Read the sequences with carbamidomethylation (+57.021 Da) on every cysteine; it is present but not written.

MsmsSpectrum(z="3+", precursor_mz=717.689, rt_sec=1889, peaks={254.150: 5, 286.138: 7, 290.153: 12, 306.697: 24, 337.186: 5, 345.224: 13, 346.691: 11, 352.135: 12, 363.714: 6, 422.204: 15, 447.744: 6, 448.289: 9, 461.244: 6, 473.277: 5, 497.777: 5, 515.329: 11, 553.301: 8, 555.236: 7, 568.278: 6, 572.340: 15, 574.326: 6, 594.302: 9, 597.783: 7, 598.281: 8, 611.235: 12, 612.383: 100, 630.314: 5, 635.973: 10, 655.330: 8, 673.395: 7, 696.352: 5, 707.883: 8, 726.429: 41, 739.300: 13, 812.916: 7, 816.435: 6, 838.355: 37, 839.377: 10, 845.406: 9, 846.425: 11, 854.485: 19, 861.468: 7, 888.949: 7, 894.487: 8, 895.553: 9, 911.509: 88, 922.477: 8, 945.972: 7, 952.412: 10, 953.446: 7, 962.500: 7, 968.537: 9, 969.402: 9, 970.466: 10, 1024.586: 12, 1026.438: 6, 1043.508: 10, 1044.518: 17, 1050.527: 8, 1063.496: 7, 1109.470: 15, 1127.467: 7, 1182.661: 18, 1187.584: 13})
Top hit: FGM[+15.9949]MQQVMGTIGQNPGLLGR (moderate, 80%); or FGMM[+15.9949]QQVMGTIGQNPGLLGR (very weak, 15%)
Localization is not certain.
Source protein: Signal recognition particle protein (ffh, Q1D2W0) | Protein positions: 426-445
Fragment ions for the leading candidate: y_6 2+ at 306.697 | y_3 at 345.224 | b_3 at 352.135 | y_7 2+ at 363.714 | y_9-NH3 2+ at 447.744 | y_5 at 515.329 | b_5 at 611.235 | y_6 at 612.383 | precursor-CH4SO 3+ at 696.352 | y_7 at 726.429 | b_6 at 739.300 | b_7 at 838.355 | y_8 at 854.485 | y_9-NH3 at 894.487 | y_9 at 911.509 | b_8 at 969.402 | y_10 at 1024.586 | b_9 at 1026.438 | b_10-H2O at 1109.470 | b_10 at 1127.467 | y_12 at 1182.661

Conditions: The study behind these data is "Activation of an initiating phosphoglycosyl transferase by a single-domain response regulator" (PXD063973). Taxon: Myxococcus xanthus DK 1622. Sample details: strain: DK1622 background; material: cells. The peptides come from proteins digested with trypsin. Data were collected with HCD fragmentation on Orbitrap Exploris 480.